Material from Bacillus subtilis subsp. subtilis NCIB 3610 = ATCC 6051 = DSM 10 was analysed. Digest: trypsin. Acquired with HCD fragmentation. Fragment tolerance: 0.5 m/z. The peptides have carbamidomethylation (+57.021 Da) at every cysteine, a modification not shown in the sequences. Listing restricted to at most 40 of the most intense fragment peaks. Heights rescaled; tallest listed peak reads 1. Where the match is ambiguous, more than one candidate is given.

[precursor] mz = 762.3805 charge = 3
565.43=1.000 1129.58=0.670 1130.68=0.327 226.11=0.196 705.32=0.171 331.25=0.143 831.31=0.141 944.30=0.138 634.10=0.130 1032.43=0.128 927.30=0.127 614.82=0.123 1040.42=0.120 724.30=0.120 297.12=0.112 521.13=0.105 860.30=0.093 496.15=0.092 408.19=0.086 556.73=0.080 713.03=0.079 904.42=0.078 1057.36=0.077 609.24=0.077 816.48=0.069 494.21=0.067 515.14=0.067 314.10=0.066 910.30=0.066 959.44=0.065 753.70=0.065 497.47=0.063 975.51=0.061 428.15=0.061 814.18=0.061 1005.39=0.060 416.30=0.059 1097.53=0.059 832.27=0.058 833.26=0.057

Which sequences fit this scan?
ANQNSSNDLLVPGAAQAIDQMK
How sure: 0.99

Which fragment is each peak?
521.13: y_4
705.32: y_6 +AI
904.42: y_8 +AQ
975.51: y_9 +A
1032.43: y_10 +G
1129.58: y_11 +P
565.43: y_11^2+
614.82: y_12^2+ +V
314.10: b_3 +ANQ
428.15: b_4 +N
515.14: b_5 +S
831.31: b_8 +SND
944.30: b_9 +L
1057.36: b_10 +L
297.12: b_3-17
814.18: b_8-17
927.30: b_9-17
1040.42: b_10-17
556.73: y_11-17^2+ or y_11-18^2+
832.27: b_8 M+1
1130.68: y_11 M+1